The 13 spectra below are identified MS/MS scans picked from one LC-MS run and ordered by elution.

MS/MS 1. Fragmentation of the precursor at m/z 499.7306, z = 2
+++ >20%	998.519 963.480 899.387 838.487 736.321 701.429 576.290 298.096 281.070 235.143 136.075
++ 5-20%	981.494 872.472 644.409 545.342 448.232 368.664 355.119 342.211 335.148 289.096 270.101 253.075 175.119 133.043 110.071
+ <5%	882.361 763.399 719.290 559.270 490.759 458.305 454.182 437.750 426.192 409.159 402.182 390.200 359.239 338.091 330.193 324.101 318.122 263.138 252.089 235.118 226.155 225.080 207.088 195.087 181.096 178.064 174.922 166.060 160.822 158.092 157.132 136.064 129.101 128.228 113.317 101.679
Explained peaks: 133.043 imm(C(cam)) | 136.075 imm(Y) | 158.092 y1-NH3 | 175.119 y1 | 235.143 a2 | 263.138 b2 | 318.122 y2-NH3 | 335.148 y2 | 368.664 y5++ | 402.182 C(cam)QI internal | 448.232 y3 | 576.290 y4 | 719.290 y5-NH3 | 736.321 y5 | 882.361 y6-NH3 | 899.387 y6
Ranking:
1. VYC(cam)QIC(cam)R, high

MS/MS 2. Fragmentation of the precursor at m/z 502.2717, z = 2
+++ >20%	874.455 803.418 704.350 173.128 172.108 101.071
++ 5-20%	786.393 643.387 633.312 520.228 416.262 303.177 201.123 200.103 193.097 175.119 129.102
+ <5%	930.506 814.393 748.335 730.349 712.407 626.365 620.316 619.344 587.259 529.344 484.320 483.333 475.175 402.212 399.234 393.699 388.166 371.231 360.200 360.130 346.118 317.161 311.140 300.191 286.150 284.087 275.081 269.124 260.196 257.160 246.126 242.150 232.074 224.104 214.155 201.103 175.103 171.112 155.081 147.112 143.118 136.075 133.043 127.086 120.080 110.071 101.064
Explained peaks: 101.071 imm(Q) | 133.043 imm(C(cam)) | 143.118 VA-CO internal | 171.112 VA internal | 173.128 a2 | 175.119 y1 | 201.123 b2 | 286.150 y2-NH3 | 300.191 b3 | 303.177 y2 | 317.161 y5++ | 346.118 C(cam)GQ internal | 360.200 y3 | 371.231 b4 | 393.699 y7-NH3++ | 402.212 y7++ | 520.228 y4 | 633.312 y5 | 704.350 y6 | 786.393 y7-NH3 | 803.418 y7
Ranking:
1. TVVALC(cam)GQR, high

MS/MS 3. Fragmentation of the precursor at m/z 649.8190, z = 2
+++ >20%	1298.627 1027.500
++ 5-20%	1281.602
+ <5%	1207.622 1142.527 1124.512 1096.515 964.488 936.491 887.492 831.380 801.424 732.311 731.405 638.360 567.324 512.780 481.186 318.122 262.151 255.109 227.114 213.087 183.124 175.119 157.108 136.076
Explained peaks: 136.076 imm(Y) | 157.108 y1-H2O | 175.119 y1 | 255.109 b2-NH3 | 318.122 y2-NH3 | 481.186 y3-NH3 | 567.324 b5 | 638.360 b6 | 732.311 y5 | 801.424 b7 | 831.380 y6 | 936.491 a8 | 964.488 b8 | 1027.500 y8 | 1096.515 a9 | 1124.512 b9 | 1142.527 y9 | 1298.627 parent
Ranking:
1. RDPVVAYYC(cam)R, high

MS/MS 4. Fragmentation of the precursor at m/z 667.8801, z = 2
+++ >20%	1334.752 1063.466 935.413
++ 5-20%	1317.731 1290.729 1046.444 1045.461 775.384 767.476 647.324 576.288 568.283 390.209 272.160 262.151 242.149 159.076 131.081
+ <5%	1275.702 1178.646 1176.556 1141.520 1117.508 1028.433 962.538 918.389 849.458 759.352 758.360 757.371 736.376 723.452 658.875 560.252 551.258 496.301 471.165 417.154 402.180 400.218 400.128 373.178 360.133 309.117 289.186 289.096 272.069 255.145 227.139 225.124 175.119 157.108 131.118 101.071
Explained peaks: 101.071 imm(Q) | 157.108 y1-H2O | 175.119 y1 | 255.145 y2-NH3 | 551.258 b5-NH3 | 568.283 b5 | 647.324 b6-H2O | 658.875 parent-H2O++ | 736.376 b7 | 767.476 y7 | 849.458 b8 | 962.538 b9 | 1178.646 y11 | 1334.752 parent
Ranking:
1. RPQADPALLTPR, high

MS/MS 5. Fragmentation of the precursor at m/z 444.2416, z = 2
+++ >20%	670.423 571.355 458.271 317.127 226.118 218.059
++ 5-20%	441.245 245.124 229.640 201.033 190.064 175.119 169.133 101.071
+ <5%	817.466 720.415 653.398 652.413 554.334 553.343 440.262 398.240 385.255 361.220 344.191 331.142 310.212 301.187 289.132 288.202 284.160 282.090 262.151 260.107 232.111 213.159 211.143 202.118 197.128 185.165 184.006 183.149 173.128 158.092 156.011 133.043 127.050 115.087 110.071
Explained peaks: 133.043 imm(C(cam)) | 158.092 y1-NH3 | 169.133 PV-CO internal | 175.119 y1 | 183.149 LP-CO internal | 185.165 VL-CO internal | 190.064 a2 | 197.128 PV internal | 211.143 LP internal | 213.159 VL internal | 218.059 b2 | 229.640 y4++ | 232.111 C(cam)V-CO internal | 245.124 y2-NH3 | 260.107 C(cam)V internal | 262.151 y2 | 284.160 PVS internal | 289.132 a3 | 310.212 VLP internal | 317.127 b3 | 344.191 y3-NH3 | 361.220 y3 | 440.262 y4-H2O | 441.245 y4-NH3 | 458.271 y4 | 553.343 y5-H2O | 554.334 y5-NH3 | 571.355 y5 | 652.413 y6-H2O | 653.398 y6-NH3 | 670.423 y6
Ranking:
1. GC(cam)VLPVSR, high

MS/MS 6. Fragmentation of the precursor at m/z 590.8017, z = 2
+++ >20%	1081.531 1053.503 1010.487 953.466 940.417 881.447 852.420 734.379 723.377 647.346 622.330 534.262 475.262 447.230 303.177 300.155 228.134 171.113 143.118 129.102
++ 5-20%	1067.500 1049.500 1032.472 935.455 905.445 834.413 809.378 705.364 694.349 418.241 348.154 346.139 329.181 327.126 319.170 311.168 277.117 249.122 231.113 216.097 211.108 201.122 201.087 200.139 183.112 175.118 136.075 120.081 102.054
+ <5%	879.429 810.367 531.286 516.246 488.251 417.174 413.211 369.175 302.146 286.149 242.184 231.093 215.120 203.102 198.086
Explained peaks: 102.054 imm(E) | 120.081 imm(F) | 143.118 a2 | 171.113 b2 | 175.118 y1 | 183.112 SL-H2O internal | 198.086 SQ-H2O internal | 201.087 AE internal | 201.122 SL internal | 216.097 SQ internal | 249.122 EF-CO internal | 277.117 EF internal | 286.149 y2-NH3 | 300.155 b3 | 303.177 y2 | 348.154 AEF internal | 447.230 b4 | 516.246 b5-H2O | 534.262 b5 | 647.346 b6 | 734.379 b7 | 881.447 y8 | 1010.487 y9 | 1081.531 y10
Ranking:
1. VAEFSLSGSQR, high

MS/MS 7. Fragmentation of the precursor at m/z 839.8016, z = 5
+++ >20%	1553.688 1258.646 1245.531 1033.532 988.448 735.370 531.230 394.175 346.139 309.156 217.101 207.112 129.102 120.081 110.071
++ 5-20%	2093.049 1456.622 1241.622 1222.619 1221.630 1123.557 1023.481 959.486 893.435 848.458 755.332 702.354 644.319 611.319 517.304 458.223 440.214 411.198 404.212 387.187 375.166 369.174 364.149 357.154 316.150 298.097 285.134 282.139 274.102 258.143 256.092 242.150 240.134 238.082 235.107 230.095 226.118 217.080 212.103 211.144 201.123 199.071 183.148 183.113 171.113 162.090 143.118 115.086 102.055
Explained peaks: 102.055 imm(E) | 110.071 imm(H) | 120.081 imm(F) | 129.102 y1-H2O | 143.118 VA-CO internal | 171.113 VA internal | 183.148 PI-CO internal | 199.071 SE-H2O internal | 207.112 a2 | 211.144 PI internal | 212.103 PN internal | 217.080 SE internal | 217.101 b2-H2O | 235.107 b2 | 240.134 EK-H2O internal | 242.150 QL internal | 258.143 EK internal | 298.097 HC(cam) internal | 309.156 PPN internal | 316.150 SEV internal | 346.139 b3-H2O | 364.149 b3 | 387.187 SEVA internal | 394.175 y3 | 458.223 SEQL internal | 531.230 y4 | 644.319 y5 | 988.448 y8 | 1241.622 b12-NH3 | 1245.531 y10 | 1258.646 b12 | 1456.622 y12 | 1553.688 y13
Ranking:
1. FSEVAAVSEKPIFQESPSHLLEESPPNPC(cam)SEQLHC(cam)SK, fairly high

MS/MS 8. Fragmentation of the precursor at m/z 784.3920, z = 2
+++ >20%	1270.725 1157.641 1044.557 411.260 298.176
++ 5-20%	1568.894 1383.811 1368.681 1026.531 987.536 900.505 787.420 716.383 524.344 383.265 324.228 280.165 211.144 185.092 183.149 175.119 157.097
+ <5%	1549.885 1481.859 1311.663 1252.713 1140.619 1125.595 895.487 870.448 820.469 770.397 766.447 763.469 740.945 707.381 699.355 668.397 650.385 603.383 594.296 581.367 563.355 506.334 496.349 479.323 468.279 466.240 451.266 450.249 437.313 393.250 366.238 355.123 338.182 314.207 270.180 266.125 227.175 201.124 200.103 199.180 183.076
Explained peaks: 175.119 y1 | 183.076 b2-NH3 | 200.103 b2 | 603.383 y5 | 766.447 y6 | 895.487 y7 | 1026.531 y8 | 1125.595 y9 | 1311.663 y11 | 1368.681 y12
Ranking:
1. AQGGEVMEYTTILR, fairly high

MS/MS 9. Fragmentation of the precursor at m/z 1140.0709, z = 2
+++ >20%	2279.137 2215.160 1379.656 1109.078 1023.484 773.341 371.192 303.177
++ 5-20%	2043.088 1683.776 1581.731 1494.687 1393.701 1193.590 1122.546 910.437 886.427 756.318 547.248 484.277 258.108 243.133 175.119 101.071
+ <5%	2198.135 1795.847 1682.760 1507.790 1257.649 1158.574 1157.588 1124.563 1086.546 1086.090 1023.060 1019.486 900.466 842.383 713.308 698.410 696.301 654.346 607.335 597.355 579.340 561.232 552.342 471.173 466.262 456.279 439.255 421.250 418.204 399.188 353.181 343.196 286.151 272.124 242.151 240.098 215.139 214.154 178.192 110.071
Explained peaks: 101.071 imm(Q) | 110.071 imm(H) | 175.119 y1 | 214.154 QL-CO internal | 215.139 a2 | 240.098 EQ-H2O internal | 242.151 QL internal | 243.133 b2 | 258.108 EQ internal | 286.151 y2-NH3 | 303.177 y2 | 343.196 a3 | 353.181 b3-H2O | 371.192 b3 | 418.204 y3 | 456.279 a4 | 466.262 b4-H2O | 471.173 PEED internal | 484.277 b4 | 547.248 y4 | 579.340 b5-H2O | 597.355 b5 | 698.410 b6 | 756.318 y6-NH3 | 773.341 y6 | 886.427 y7 | 900.466 b8 | 1023.484 y8 | 1086.546 b9 | 1122.546 y9 | 1157.588 b10 | 1193.590 y10 | 1379.656 y11 | 1393.701 b12 | 1494.687 y12 | 1581.731 y13 | 1682.760 y14 | 1795.847 y15 | 2279.137 parent
Ranking:
1. IEQLLTSDWAVHIPEEDQR, high

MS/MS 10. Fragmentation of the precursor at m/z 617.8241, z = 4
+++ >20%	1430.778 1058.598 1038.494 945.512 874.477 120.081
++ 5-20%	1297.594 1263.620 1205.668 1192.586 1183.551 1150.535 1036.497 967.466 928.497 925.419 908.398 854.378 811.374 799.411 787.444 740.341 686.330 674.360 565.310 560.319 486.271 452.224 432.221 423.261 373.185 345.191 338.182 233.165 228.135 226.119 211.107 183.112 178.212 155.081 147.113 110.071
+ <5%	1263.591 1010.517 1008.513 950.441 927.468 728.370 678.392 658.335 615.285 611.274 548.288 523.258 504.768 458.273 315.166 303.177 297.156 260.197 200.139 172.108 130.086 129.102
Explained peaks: 110.071 imm(H) | 120.081 imm(F) | 129.102 y1-H2O | 130.086 y1-NH3 | 147.113 y1 | 155.081 PG internal | 200.139 a2 | 211.107 b2-NH3 | 226.119 APG internal | 228.135 b2 | 260.197 y2 | 297.156 b3-H2O | 315.166 b3 | 338.182 SLH internal | 373.185 PGAF internal | 423.261 y3 | 452.224 NSLH internal | 486.271 PGAFI internal | 548.288 b5-NH3 | 560.319 y4 | 565.310 b5 | 674.360 y5 | 678.392 b6 | 787.444 y6 | 874.477 y7 | 945.512 y8 | 950.441 b8-NH3 | 967.466 b8 | 1038.494 b9 | 1058.598 y9 | 1192.586 b11 | 1205.668 y10 | 1263.620 b12 | 1430.778 y13
Ranking:
1. LNSLHLC(cam)EAPGAFIASLNHYLK, high

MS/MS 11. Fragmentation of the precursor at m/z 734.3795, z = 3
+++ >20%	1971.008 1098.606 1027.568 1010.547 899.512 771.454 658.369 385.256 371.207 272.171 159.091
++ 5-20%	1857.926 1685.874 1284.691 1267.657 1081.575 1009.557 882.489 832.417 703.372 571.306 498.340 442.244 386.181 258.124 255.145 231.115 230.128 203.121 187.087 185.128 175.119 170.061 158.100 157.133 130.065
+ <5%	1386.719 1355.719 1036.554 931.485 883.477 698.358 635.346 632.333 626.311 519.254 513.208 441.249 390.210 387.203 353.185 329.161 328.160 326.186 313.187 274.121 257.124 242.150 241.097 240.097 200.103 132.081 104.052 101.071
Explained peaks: 104.052 imm(M) | 175.119 y1 | 203.121 a2 | 231.115 b2 | 326.186 b3-H2O | 390.210 y3 | 519.254 y4 | 632.333 y5 | 703.372 y6 | 832.417 y7 | 931.485 y8 | 1386.719 y12 | 1685.874 y15 | 1857.926 y17 | 1971.008 y18
Ranking:
1. MVLGDIADRDAIVEALETNR, fairly high

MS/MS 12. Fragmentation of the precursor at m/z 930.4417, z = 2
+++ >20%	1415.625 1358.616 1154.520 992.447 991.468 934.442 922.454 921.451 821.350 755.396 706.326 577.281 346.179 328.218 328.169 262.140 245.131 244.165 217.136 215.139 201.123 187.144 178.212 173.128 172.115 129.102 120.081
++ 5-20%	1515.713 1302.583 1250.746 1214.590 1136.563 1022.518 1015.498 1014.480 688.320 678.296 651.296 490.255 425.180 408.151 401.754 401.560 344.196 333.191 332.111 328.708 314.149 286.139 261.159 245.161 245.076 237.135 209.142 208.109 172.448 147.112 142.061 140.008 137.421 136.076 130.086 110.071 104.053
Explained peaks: 104.053 imm(M) | 120.081 imm(F) | 129.102 y1-H2O | 130.086 y1-NH3 | 136.076 imm(Y) | 147.112 y1 | 173.128 TV-CO internal | 187.144 LT-CO internal | 201.123 TV internal | 215.139 LT internal | 217.136 a2 | 245.076 DE internal | 245.131 b2 | 262.140 y2 | 286.139 GLD internal | 328.169 b3-H2O | 332.111 DES internal | 346.179 b3 | 425.180 GGFY internal | 490.255 y4 | 577.281 y5 | 651.296 y11++ | 688.320 y6-H2O | 706.326 y6 | 821.350 y7 | 934.442 y8 | 991.468 y9 | 1154.520 y10 | 1358.616 y12 | 1415.625 y13
Ranking:
1. MLTVGGFYGLDESDLDK, high

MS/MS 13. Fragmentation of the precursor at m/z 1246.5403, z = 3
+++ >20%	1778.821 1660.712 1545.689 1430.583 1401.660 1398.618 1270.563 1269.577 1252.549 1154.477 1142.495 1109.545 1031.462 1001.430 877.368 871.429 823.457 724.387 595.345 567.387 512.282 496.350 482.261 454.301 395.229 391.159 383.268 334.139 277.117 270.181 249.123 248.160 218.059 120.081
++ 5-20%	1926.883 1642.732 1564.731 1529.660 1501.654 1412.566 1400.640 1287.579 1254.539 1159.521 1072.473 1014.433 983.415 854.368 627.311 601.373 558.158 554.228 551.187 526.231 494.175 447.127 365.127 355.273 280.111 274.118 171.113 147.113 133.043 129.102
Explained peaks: 120.081 imm(F) | 129.102 y1-H2O | 133.043 imm(C(cam)) | 147.113 y1 | 171.113 IG internal | 218.059 GC(cam) internal | 248.160 y2 | 249.123 a2 | 270.181 VIG internal | 277.117 b2 | 334.139 FAD internal | 365.127 GC(cam)F internal | 391.159 b3 | 395.229 y3 | 447.127 C(cam)GND internal | 482.261 y4 | 526.231 a4 | 554.228 b4 | 595.345 y5 | 724.387 y6 | 823.457 y7 | 854.368 b7 | 1001.430 b8 | 1072.473 b9 | 1109.545 y10 | 1252.549 y11-NH3 | 1269.577 y11 | 1398.618 y12 | 1412.566 b12-H2O | 1430.583 b12 | 1501.654 a13 | 1529.660 b13 | 1545.689 y13 | 1642.732 b14 | 1660.712 y14
Ranking:
1. FENYGDKFAENDVIGC(cam)FADFEC(cam)GNDVELSFTK, high

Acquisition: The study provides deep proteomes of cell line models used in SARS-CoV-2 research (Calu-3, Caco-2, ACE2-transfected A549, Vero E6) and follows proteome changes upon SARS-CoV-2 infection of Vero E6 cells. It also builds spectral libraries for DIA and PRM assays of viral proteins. Proteolytic enzyme: trypsin. The instrument in this experiment was Orbitrap Fusion Lumos.